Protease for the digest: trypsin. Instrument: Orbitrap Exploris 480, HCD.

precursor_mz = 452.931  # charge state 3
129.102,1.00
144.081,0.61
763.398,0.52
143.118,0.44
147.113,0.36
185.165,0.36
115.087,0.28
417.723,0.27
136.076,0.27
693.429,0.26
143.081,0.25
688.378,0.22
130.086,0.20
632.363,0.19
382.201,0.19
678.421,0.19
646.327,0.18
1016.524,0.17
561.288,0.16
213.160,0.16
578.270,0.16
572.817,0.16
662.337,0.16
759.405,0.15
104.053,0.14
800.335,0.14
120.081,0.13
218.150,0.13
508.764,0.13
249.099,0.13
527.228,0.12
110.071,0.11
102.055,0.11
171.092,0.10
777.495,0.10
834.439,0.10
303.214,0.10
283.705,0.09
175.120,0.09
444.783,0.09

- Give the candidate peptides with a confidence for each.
  LVKPGVTTGELDK
Confidence in the match: high, 99%

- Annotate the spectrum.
  y1 147.113
y5 561.288
y6 662.337
y7++ 382.201
y10 1016.524
y10++ 508.764
y11++ 572.817
b2 213.160
y1-H2O 129.102
y1-NH3 130.086
b7-NH3 678.421
a2 185.165
immonium E 102.055

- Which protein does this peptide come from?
  Methionine aminopeptidase (map, A0A414L0N4, Bacteroides intestinalis), residues 30 to 42.